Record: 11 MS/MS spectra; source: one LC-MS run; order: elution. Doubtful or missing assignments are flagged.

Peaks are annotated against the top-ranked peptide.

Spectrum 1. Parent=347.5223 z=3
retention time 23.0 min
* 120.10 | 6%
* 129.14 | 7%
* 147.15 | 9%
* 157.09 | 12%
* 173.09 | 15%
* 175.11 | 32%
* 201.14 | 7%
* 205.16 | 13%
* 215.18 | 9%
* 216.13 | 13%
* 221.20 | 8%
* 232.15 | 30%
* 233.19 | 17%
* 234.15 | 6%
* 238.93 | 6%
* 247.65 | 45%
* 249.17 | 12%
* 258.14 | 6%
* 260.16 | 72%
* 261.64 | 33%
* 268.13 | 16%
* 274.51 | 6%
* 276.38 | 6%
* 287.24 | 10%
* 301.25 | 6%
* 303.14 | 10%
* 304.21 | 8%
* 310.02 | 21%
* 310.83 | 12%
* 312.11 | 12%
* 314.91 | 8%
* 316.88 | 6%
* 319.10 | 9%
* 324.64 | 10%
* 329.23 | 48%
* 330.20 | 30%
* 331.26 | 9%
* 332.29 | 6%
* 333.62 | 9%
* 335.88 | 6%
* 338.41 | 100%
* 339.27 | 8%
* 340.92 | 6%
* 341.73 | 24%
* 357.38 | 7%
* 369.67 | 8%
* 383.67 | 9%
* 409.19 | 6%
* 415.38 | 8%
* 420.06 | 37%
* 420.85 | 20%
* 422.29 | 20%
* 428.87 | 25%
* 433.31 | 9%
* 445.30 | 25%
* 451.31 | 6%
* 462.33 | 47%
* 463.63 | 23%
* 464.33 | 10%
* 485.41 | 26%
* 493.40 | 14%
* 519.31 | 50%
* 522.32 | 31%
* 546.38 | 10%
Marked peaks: 147.15 -> y1 +K; 422.29 -> y3 +FQ; 519.31 -> y4 +P; 260.16 -> y4^2; 428.87 -> y7^2 +HEA; 485.41 -> y8^2 +I; 451.31 -> b4; 522.32 -> b5 +A; 261.64 -> b5^2; 383.67 -> b7^2 +PF; 258.14 -> y2-NH3; 157.09 -> a2; 341.73 -> prec-H2O^3; 120.10 -> imm F
Sequences that fit:
1. AIHEAPFQK (99%)
Elemental formula: C48H73N13O13
Explained intensity: 29%
Measured neutral mass: 1039.545 Da
Termini: one end was not made by the enzyme

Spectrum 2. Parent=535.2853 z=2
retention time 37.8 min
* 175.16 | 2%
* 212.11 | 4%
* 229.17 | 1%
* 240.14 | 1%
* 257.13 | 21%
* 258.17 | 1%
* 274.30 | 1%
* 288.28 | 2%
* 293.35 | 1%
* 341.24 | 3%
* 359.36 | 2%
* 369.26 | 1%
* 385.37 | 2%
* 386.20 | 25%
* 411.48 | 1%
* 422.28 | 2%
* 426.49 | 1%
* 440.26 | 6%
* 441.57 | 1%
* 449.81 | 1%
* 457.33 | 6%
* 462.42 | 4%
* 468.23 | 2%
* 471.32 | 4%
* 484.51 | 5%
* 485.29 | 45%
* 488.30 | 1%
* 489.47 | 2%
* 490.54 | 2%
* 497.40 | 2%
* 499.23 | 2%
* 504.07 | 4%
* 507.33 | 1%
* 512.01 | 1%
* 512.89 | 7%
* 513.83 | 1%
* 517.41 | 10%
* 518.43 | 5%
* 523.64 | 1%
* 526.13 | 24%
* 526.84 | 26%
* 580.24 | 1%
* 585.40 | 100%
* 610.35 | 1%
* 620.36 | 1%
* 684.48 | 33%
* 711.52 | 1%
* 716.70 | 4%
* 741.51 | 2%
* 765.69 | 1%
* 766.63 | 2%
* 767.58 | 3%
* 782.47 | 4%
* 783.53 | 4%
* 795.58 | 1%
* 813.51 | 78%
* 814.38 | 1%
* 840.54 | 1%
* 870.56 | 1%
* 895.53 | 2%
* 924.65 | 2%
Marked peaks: 175.16 -> y1 +R; 359.36 -> y3 +AI; 585.40 -> y5 +PE; 684.48 -> y6 +V; 813.51 -> y7 +E; 257.13 -> b2 +[Carbamidomethyl]-AQ; 386.20 -> b3 +E; 485.29 -> b4 +V; 782.47 -> b7 +PEA; 895.53 -> b8 +I; 341.24 -> y3-H2O; 924.65 -> y8-NH3; 462.42 -> y8-H2O^2; 468.23 -> b4-NH3; 457.33 -> a4; 526.13 -> prec-H2O^2; 814.38 -> y7 M+1
Sequences that fit:
1. [Carbamidomethyl]-AQEVPEAIR (70%)
Measured neutral mass: 1068.556 Da

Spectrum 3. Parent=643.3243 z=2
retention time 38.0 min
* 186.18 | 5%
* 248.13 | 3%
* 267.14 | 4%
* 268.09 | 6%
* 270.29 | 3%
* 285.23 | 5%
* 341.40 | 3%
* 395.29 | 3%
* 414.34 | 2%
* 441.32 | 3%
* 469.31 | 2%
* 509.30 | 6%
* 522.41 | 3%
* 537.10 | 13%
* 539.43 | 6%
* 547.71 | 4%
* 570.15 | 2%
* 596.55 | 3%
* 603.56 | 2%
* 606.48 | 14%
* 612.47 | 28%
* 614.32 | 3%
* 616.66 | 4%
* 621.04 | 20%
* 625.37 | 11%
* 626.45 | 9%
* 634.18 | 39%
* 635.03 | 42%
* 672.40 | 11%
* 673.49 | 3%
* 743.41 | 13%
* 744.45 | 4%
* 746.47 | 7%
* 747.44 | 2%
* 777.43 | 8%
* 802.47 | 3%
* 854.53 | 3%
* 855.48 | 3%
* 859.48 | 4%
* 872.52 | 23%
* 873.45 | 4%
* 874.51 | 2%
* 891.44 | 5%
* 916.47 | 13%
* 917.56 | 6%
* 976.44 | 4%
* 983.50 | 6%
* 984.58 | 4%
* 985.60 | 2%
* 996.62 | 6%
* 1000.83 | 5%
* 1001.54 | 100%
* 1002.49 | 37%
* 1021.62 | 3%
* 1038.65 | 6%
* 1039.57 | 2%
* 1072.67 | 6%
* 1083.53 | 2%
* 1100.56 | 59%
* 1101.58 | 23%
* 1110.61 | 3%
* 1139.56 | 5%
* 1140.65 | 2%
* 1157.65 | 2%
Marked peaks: 248.13 -> y2 +TK; 395.29 -> y3 +F; 509.30 -> y4 +N; 672.40 -> y5 +Y; 743.41 -> y6 +A; 872.52 -> y7 +E; 1001.54 -> y8 +E; 1100.56 -> y9 +V; 186.18 -> b1 +[Carbamidomethyl]-K; 285.23 -> b2 +V; 414.34 -> b3 +E; 614.32 -> b5 +EA; 777.43 -> b6 +Y; 891.44 -> b7 +N; 1038.65 -> b8 +F; 1139.56 -> b9 +T; 854.53 -> y7-H2O; 855.48 -> y7-NH3; 983.50 -> y8-H2O; 1083.53 -> y9-NH3; 267.14 -> b2-H2O; 634.18 -> prec-H2O^2; 673.49 -> y5 M+1; 744.45 -> y6 M+1; 984.58 -> y8-H2O M+1; 1002.49 -> y8 M+1; 1039.57 -> b8 M+1; 1101.58 -> y9 M+1; 1140.65 -> b9 M+1
Sequences that fit:
1. [Carbamidomethyl]-KVEEAYNFTK (80%)
2. K[Carbamidomethyl]VEEAYNFTK (10%)
Measured neutral mass: 1284.634 Da

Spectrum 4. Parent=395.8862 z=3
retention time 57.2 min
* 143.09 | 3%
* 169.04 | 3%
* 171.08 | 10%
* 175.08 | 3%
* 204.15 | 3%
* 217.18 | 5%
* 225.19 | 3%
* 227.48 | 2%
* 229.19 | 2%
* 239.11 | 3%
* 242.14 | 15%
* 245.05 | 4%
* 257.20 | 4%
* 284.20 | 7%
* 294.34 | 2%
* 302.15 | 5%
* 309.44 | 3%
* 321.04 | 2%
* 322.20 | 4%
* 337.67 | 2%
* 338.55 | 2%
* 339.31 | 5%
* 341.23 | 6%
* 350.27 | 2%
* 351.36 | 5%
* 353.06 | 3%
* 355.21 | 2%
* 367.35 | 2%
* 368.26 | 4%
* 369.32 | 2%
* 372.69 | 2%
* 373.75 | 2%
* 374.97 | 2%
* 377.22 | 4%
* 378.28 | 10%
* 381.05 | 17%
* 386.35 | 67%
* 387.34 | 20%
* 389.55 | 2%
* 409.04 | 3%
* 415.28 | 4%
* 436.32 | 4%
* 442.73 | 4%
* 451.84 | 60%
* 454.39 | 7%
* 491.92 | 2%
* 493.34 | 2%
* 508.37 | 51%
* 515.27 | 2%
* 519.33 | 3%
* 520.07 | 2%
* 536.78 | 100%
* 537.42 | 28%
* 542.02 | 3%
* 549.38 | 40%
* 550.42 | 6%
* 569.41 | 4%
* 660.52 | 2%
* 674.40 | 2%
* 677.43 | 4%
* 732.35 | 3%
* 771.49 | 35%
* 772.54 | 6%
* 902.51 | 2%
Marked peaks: 341.23 -> y2 +H[Carbamidomethyl]K; 454.39 -> y3 +I; 674.40 -> y5 +GY; 771.49 -> y6 +P; 386.35 -> y6^2; 902.51 -> y7 +M; 451.84 -> y7^2; 508.37 -> y8^2 +I; 536.78 -> y9^2 +G; 171.08 -> b2 +IG; 284.20 -> b3 +I; 415.28 -> b4 +M; 569.41 -> b6 +PG; 732.35 -> b7 +Y; 436.32 -> y3-H2O; 772.54 -> y6 M+1
Sequences that fit:
1. IGIMPGYIH[Carbamidomethyl]K (70%)
2. IGIMPGYIHK[Carbamidomethyl] (5%)
Measured neutral mass: 1184.637 Da

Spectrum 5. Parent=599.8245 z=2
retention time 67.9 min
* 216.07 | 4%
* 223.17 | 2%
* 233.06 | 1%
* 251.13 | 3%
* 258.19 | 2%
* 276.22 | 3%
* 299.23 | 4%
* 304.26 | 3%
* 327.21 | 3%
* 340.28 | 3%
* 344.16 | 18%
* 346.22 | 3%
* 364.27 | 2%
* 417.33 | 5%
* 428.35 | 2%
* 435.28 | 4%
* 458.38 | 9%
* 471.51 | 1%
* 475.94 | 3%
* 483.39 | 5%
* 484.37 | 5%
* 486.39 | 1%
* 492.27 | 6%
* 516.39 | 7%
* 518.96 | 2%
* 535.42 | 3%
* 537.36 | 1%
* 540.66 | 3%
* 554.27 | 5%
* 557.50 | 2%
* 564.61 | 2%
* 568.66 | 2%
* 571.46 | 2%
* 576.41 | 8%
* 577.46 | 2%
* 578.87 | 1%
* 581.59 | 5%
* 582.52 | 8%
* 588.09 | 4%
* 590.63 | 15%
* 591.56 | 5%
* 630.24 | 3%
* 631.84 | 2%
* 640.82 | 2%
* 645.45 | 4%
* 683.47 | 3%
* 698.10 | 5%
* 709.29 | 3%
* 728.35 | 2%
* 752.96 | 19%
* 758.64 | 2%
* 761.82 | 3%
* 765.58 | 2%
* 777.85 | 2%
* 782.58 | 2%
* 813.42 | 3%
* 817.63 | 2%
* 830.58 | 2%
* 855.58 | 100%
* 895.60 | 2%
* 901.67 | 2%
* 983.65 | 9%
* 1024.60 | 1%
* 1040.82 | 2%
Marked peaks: 304.26 -> y2 +ER; 417.33 -> y3 +I; 516.39 -> y4 +V; 645.45 -> y5 +E; 758.64 -> y6 +L; 855.58 -> y7 +P; 428.35 -> y7^2; 983.65 -> y8 +Q; 216.07 -> b2 +[Carbamidomethyl]-TG; 344.16 -> b3 +Q; 554.27 -> b5 +PL; 683.47 -> b6 +E; 782.58 -> b7 +V; 895.60 -> b8 +I; 1024.60 -> b9 +E; 327.21 -> b3-NH3; 590.63 -> prec-H2O^2
Sequences that fit:
1. [Carbamidomethyl]-TGQPLEVIER (85%)
Elemental formula: C51H87N15O18
Explained intensity: 53%
Measured neutral mass: 1197.634 Da

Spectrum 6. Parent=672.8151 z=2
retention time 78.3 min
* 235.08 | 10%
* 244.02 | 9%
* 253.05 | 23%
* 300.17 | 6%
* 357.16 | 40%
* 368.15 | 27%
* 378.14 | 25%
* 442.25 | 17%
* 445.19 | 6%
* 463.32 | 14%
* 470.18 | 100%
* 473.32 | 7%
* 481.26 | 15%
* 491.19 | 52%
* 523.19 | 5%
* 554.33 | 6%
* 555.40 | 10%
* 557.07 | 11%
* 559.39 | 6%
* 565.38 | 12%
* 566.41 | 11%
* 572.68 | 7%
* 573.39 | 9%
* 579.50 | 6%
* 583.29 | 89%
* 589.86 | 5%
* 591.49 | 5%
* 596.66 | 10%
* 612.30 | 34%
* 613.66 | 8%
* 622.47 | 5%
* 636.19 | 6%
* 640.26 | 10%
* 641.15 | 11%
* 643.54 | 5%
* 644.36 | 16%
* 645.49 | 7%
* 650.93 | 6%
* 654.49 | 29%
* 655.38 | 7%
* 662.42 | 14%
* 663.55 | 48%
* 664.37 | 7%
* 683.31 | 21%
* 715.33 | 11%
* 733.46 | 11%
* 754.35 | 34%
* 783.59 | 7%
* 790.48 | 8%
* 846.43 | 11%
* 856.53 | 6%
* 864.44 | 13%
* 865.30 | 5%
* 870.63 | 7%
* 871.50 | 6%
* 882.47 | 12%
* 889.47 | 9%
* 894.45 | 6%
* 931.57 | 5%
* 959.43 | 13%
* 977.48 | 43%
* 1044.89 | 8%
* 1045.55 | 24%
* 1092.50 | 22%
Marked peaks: 253.05 -> y2 +PH; 368.15 -> y3 +D; 481.26 -> y4 +L; 612.30 -> y5 +M; 683.31 -> y6 +A; 754.35 -> y7 +A; 882.47 -> y8 +Q; 1045.55 -> y9 +Y; 523.19 -> y9^2; 300.17 -> b3 +EAV; 463.32 -> b4 +Y; 662.42 -> b6 +QA; 733.46 -> b7 +A; 864.44 -> b8 +M; 977.48 -> b9 +L; 1092.50 -> b10 +D; 235.08 -> y2-H2O; 445.19 -> b4-H2O; 644.36 -> b6-H2O; 715.33 -> b7-H2O; 846.43 -> b8-H2O; 959.43 -> b9-H2O; 663.55 -> prec-H2O^2; 645.49 -> b6-H2O M+1; 865.30 -> b8 M+1
Sequences that fit:
1. EAVYQAAMLDPH (99%)
Elemental formula: C59H89N15O19S
Explained intensity: 43%
Measured neutral mass: 1343.616 Da
Termini: one end was not made by the enzyme

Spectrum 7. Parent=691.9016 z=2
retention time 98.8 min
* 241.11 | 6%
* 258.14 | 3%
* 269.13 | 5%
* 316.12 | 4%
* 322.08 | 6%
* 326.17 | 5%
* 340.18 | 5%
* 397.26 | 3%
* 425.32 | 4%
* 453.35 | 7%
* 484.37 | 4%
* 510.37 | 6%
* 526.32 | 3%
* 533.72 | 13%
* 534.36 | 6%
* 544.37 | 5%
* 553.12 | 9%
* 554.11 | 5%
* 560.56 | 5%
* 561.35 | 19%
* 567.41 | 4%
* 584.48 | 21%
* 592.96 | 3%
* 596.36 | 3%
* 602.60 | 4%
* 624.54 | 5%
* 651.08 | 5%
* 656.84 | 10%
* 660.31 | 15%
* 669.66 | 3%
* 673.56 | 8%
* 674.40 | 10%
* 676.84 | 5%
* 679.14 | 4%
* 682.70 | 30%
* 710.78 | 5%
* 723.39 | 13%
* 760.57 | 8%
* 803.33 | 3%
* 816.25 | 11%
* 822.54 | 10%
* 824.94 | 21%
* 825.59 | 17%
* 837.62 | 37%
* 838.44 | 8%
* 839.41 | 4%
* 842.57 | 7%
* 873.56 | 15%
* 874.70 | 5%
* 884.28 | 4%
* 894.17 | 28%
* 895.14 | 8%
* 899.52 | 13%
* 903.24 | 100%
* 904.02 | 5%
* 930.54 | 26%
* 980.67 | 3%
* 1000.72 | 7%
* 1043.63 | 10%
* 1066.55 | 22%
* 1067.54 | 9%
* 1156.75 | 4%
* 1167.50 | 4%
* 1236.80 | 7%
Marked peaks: 561.35 -> y6; 660.31 -> y7 +V; 873.56 -> y10 +GGV; 930.54 -> y11 +G; 1043.63 -> y12 +I; 1156.75 -> y13 +I; 340.18 -> b3 +[Delta:H(2)C(2)]-VTI; 453.35 -> b4 +I; 510.37 -> b5 +G; 567.41 -> b6 +G; 624.54 -> b7 +G; 723.39 -> b8 +V; 822.54 -> b9 +V; 980.67 -> b11 +GT; 1236.80 -> b14 +NAA; 544.37 -> y6-NH3; 425.32 -> a4; 596.36 -> a7; 682.70 -> prec-H2O^2; 874.70 -> y10 M+1
Sequences that fit:
1. [Delta:H(2)C(2)]-VTIIGGGVVGTNAAK (90%)
Explained intensity: 29%
Measured neutral mass: 1381.789 Da

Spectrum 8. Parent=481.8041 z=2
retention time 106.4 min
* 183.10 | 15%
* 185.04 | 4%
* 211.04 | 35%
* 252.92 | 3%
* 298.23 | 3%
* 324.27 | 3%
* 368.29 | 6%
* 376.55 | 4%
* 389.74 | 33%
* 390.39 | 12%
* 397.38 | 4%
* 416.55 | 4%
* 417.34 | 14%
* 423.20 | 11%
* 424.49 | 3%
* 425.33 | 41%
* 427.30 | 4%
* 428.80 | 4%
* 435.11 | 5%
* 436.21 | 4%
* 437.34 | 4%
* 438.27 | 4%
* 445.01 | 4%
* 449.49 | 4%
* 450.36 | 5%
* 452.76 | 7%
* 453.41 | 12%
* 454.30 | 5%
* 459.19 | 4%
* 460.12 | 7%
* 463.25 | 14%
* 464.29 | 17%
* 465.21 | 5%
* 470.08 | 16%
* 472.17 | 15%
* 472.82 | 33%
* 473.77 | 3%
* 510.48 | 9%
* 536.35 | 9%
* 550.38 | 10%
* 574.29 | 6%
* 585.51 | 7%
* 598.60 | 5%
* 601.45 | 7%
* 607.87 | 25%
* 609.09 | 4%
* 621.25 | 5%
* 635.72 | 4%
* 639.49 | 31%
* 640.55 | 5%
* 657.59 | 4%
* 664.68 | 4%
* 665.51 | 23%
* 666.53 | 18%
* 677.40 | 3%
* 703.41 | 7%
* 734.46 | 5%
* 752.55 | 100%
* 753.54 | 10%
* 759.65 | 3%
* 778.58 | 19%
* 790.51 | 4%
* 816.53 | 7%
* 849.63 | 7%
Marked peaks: none made
Sequences that fit: no reliable match
Measured neutral mass: 961.594 Da

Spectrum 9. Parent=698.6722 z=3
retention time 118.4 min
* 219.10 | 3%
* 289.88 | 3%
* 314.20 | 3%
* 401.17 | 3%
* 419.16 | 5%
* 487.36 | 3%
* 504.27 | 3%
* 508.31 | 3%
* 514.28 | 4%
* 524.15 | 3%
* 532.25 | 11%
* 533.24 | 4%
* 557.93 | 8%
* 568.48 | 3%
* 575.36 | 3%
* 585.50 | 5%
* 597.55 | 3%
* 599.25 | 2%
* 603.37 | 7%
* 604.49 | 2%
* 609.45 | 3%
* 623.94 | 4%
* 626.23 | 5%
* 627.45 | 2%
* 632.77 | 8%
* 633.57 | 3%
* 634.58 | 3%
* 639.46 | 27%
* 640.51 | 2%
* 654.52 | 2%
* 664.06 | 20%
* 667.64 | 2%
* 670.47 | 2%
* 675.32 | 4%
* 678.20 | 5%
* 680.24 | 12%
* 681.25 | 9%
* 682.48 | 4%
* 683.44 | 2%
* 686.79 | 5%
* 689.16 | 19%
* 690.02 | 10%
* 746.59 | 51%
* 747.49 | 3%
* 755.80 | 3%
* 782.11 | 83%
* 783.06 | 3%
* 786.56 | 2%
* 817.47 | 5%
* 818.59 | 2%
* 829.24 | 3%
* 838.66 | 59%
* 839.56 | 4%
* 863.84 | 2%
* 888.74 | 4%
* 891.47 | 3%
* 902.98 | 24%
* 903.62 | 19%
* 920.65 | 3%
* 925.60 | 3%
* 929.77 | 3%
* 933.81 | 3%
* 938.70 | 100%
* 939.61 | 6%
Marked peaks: 786.56 -> y7; 508.31 -> y9^2 +ND; 557.93 -> y10^2 +V; 639.46 -> y11^2 +Y; 689.16 -> y12^2 +V; 746.59 -> y13^2 +D; 782.11 -> y14^2 +A; 838.66 -> y15^2 +L; 902.98 -> y16^2 +E; 938.70 -> y17^2 +A; 219.10 -> b2 +AF; 419.16 -> b4 +AE; 532.25 -> b5 +L; 603.37 -> b6 +A; 817.47 -> b8 +DV; 514.28 -> b5-H2O; 680.24 -> y12-H2O^2 or y12-NH3^2; 533.24 -> b5 M+1; 604.49 -> b6 M+1; 818.59 -> b8 M+1
Sequences that fit:
1. AFAELADVYVNDAFGAAH[Carbamidomethyl]R (65%)
Measured neutral mass: 2092.995 Da

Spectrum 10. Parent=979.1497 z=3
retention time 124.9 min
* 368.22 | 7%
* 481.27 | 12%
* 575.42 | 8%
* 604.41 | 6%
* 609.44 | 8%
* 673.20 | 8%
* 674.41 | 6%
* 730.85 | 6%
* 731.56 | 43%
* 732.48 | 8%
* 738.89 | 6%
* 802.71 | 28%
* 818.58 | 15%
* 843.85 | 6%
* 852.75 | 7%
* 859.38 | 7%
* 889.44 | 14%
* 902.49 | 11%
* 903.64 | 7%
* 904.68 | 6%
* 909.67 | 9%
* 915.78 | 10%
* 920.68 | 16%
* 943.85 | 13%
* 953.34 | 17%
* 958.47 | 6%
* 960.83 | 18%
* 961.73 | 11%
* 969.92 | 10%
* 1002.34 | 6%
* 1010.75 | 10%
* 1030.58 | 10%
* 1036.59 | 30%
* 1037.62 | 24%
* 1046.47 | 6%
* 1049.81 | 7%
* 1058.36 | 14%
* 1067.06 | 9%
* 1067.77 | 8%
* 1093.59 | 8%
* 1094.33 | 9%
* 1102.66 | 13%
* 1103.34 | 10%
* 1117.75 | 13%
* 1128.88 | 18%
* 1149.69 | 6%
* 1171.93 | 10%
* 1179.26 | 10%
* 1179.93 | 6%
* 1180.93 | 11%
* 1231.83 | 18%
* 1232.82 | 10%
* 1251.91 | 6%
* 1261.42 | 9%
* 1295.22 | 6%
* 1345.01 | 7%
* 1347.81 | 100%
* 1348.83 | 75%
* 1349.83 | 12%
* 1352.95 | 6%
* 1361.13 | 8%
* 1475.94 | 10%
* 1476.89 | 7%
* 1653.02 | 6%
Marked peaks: 575.42 -> y5; 731.56 -> y7 +GV; 802.71 -> y8 +A; 915.78 -> y9 +L; 1030.58 -> y10 +D; 1117.75 -> y11 +S; 1231.83 -> y12 +N; 1345.01 -> y13 +L; 673.20 -> y13^2; 1128.88 -> y21^2; 1179.26 -> y22^2 +T; 1361.13 -> y25^2 +AEY; 852.75 -> b15^2; 909.67 -> b16^2 +N; 953.34 -> b17^2 +S; 1010.75 -> b18^2 +D; 1067.06 -> b19^2 +L; 1102.66 -> b20^2 +A; 1180.93 -> b22^2 +GV; 1251.91 -> y23-H2O^2; 1058.36 -> b19-H2O^2; 1093.59 -> b20-H2O^2; 1171.93 -> b22-H2O^2; 732.48 -> y7 M+1; 1232.82 -> y12 M+1
Sequences that fit:
1. LTAEYTGDEKDYGFLNSDLAGVDLVTK selected as M+1 (85%)
2. LTAEYTGDEKDYGFLN[Deamidated]SDLAGVDLVTK (5%)
Elemental formula: C130H200N30O47
Explained intensity: 37%
Measured neutral mass: 2934.427 Da (M+1 peak)

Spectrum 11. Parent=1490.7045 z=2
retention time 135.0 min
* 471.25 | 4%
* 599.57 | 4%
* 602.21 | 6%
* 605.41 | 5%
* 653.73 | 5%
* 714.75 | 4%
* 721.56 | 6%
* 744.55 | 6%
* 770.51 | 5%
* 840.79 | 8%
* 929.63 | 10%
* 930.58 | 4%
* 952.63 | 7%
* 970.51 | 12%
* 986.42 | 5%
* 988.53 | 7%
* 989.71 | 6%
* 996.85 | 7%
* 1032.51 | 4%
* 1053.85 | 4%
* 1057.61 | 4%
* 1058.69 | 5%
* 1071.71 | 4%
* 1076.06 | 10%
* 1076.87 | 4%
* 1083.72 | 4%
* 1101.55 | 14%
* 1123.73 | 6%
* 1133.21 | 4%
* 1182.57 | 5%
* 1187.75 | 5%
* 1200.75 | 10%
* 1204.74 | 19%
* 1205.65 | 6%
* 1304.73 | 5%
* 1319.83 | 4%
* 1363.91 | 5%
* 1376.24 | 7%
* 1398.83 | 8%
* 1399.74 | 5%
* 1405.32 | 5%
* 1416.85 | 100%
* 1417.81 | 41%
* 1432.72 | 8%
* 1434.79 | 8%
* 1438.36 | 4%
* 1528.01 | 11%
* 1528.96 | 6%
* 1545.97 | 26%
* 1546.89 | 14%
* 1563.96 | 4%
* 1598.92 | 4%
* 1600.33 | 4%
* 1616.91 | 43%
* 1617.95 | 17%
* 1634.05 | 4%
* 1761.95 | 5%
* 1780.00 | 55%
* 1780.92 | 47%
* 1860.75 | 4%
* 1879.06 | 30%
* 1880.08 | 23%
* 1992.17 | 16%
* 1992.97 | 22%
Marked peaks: 721.56 -> y6; 929.63 -> y8 +HA; 1204.74 -> y10 +QF; 1416.85 -> y12 +PD; 1545.97 -> y13 +E; 1616.91 -> y14 +A; 1780.00 -> y15 +Y; 1879.06 -> y16 +V; 1992.17 -> y17 +I; 996.85 -> y17^2; 1133.21 -> y20^2 +DSA; 1376.24 -> y24^2; 471.25 -> b4; 988.53 -> b9; 1101.55 -> b10 +I; 1200.75 -> b11 +V; 1363.91 -> b12 +Y; 1434.79 -> b13 +A; 1563.96 -> b14 +E; 605.41 -> y5-NH3; 1058.69 -> y9-H2O; 1187.75 -> y10-NH3; 1398.83 -> y12-H2O; 1598.92 -> y14-H2O; 1761.95 -> y15-H2O; 970.51 -> b9-H2O; 1083.72 -> b10-H2O; 930.58 -> y8 M+1; 1205.65 -> y10 M+1; 1417.81 -> y12 M+1; 1546.89 -> y13 M+1; 1617.95 -> y14 M+1; 1780.92 -> y15 M+1; 1880.08 -> y16 M+1; 1992.97 -> y17 M+1
Sequences that fit:
1. DILEEDDSAIVYAEPDQFHAVQEAFK selected as M+1 (98%)
Elemental formula: C133H195N31O47
Explained intensity: 79%
Measured neutral mass: 2979.394 Da (M+1 peak)

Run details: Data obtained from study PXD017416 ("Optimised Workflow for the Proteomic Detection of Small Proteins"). In terms of species, the sample is from Bacillus subtilis subsp. subtilis str. 168. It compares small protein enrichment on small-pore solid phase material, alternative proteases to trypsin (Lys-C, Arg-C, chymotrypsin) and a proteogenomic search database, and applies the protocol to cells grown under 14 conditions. Proteolytic enzyme: trypsin. Precursor fragmentation: CID. Fragment tolerance: 0.5 m/z.